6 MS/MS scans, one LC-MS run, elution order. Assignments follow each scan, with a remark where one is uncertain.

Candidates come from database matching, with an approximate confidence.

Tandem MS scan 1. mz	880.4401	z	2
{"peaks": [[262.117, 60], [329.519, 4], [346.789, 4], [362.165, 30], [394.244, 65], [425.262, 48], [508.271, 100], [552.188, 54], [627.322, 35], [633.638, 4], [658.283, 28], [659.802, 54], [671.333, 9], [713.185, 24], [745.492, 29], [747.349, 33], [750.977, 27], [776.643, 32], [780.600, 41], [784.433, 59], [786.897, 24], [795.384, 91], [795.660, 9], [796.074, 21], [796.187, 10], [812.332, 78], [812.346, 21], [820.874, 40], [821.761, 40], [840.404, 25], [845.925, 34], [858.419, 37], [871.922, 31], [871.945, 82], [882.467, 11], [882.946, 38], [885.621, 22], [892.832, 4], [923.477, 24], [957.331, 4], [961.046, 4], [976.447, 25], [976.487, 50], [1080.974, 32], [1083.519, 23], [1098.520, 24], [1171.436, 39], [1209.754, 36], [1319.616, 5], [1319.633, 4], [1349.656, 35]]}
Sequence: no peptide assigned

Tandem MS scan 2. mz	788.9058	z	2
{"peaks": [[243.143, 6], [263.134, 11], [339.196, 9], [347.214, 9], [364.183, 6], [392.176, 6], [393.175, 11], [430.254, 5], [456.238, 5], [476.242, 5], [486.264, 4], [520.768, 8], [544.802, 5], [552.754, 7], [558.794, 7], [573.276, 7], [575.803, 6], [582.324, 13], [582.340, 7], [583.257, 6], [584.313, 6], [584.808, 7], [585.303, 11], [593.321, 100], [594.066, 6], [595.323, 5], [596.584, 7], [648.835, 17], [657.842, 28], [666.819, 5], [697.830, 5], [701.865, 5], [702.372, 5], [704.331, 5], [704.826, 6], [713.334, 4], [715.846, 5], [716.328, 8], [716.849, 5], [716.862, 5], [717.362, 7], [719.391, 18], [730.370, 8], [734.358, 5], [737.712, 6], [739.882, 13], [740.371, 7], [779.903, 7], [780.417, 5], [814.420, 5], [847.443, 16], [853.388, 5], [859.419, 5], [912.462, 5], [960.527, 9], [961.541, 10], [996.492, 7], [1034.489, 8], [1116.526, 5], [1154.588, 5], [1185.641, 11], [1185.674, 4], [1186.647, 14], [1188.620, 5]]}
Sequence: VYEPQLQHHVAQK
Match probability: 0.99
Precursor error: -11.9 ppm; Stretches of unproven order: V1-Y2, H9-Q12
Fragment assignments: 263.134: b2 | 339.196: internal PQL | 364.183: a3 | 392.176: b3 | 544.802: y9(2+) | 582.324: y5 | 584.808: y10-17(2+) | 593.321: y10(2+) | 648.835: y11-18(2+) | 657.842: y11(2+) | 702.372: y6-17 | 713.334: b6-17 | 715.846: b12(2+) | 719.391: y6 | 730.370: b6 | 779.903: precursor-18(2+) | 847.443: y7 | 960.527: y8 | 1185.641: y10 | 1186.647: y10+i

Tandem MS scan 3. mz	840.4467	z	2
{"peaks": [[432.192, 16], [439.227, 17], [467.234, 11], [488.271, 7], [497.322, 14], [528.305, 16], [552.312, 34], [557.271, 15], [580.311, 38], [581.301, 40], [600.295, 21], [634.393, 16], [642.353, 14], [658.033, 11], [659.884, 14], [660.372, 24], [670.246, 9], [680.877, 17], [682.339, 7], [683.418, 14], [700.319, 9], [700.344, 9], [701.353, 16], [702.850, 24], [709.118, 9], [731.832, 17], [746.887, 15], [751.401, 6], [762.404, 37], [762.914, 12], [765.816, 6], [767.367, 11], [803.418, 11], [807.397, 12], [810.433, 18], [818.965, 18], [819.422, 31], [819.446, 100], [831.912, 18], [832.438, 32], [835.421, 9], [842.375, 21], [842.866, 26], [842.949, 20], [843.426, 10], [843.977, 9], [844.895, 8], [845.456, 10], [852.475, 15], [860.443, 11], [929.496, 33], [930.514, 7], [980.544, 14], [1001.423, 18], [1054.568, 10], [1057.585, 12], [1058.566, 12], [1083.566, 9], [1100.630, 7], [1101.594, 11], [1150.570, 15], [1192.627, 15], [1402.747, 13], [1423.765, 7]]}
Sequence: GVYFIK(carb)TKPDNINK
Match probability: 0.80
Also possible: something unlisted (0.20)
Fragment assignments: 439.227: a4 | 467.234: b4 | 488.271: y4 | 552.312: a5 | 580.311: b5 | 680.877: y11(2+) | 682.339: y6-18 | 700.344: y6 | 751.401: b6 | 762.404: y12(2+) | 803.418: y13-17(2+) | 810.433: y7-18 | 835.421: b7-17 | 852.475: b7 | 929.496: y8 | 980.544: b8 | 1083.566: y9-17 | 1192.627: b10 | 1402.747: b12-17

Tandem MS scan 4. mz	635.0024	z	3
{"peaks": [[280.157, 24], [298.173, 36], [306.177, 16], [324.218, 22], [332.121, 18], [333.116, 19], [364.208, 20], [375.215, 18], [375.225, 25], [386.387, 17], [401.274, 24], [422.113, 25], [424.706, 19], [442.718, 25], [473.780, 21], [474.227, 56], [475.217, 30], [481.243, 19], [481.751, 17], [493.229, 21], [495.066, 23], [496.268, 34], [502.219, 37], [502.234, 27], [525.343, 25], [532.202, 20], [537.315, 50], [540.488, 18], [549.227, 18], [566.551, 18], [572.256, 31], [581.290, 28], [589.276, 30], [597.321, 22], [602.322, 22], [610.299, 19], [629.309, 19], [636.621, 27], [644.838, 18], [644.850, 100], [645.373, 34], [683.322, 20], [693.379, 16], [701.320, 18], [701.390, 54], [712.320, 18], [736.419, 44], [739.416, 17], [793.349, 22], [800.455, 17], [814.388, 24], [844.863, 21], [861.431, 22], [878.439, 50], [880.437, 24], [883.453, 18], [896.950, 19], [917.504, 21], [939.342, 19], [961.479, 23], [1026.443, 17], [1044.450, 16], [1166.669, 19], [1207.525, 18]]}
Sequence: (pyro)-EYGGIIPISLPEDHRPK
Match probability: 0.40
Also possible: something unlisted (0.60)
Fragment assignments: 298.173: internal PIS | 332.121: b3 | 496.268: y8(2+) | 502.234: b5 | 537.315: y4 | 644.850: y11(2+) | 701.390: y12(2+) | 878.439: y7

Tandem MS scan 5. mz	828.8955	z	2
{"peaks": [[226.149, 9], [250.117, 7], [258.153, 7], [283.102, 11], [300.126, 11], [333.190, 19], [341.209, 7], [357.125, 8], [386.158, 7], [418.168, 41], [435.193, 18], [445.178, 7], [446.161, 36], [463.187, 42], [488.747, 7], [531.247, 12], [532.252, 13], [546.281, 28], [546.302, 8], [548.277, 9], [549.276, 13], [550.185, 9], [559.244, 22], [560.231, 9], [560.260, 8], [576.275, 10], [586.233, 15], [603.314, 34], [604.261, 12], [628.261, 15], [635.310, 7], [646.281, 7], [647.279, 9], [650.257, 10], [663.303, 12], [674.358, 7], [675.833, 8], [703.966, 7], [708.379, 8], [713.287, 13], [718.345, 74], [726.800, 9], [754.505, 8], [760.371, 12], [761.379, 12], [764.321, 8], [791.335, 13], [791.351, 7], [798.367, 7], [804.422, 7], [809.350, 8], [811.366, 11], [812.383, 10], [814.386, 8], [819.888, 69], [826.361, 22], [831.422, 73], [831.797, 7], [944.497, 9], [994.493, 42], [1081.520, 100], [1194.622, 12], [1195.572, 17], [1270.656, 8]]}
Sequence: QGNYISYIDGNVWK
Match probability: 0.80
Also possible: QGNYISYLDGNVWK (0.15)
Fragment assignments (best match): 283.102: b3-17 | 300.126: b3 | 333.190: y2 | 435.193: a4 | 445.178: b4-18 | 446.161: b4-17 | 463.187: b4 | 488.747: y8-18(2+) | 532.252: y9-18(2+) | 546.302: y4 | 548.277: a5 | 559.244: b5-17 | 576.275: b5 | 603.314: y5 | 635.310: a6 | 646.281: b6-17 | 663.303: b6 | 718.345: y6 | 798.367: a7 | 809.350: b7-17 | 814.386: y7-17 | 819.888: precursor-18(2+) | 826.361: b7 | 831.422: y7 | 994.493: y8 | 1081.520: y9 | 1194.622: y10

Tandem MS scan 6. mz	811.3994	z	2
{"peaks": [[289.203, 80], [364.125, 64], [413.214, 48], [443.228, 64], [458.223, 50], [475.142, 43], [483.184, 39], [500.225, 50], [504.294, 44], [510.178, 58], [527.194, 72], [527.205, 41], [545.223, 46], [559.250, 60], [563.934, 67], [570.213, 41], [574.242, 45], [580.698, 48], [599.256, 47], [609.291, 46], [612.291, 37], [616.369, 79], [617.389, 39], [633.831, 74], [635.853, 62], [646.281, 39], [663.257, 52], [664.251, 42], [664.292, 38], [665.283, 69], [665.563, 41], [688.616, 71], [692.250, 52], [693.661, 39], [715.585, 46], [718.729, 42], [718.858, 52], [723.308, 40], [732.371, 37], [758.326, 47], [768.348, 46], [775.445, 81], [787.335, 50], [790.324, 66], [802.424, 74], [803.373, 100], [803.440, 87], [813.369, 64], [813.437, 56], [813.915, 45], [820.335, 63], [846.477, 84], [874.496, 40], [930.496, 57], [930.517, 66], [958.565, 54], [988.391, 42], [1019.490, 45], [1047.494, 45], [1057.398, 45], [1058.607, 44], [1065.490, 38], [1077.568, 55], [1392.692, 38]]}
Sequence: SDLNDFQWISQLR
Match probability: 0.75
Also possible: something unlisted (0.25)
Fragment assignments: 527.205: b5-18 | 616.369: y5 | 820.335: b7 | 930.496: y7 | 1077.568: y8

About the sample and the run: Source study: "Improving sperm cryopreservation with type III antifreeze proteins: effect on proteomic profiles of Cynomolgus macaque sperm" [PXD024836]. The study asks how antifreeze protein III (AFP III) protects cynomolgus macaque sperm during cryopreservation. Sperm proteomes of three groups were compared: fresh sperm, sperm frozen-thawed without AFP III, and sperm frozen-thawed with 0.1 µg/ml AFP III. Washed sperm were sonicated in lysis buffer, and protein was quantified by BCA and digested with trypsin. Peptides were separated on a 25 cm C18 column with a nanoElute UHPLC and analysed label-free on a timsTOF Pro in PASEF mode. The sample: organism: Macaca fascicularis; material: sperm. The peptides come from proteins digested with trypsin. MS/MS acquired on timsTOF Pro.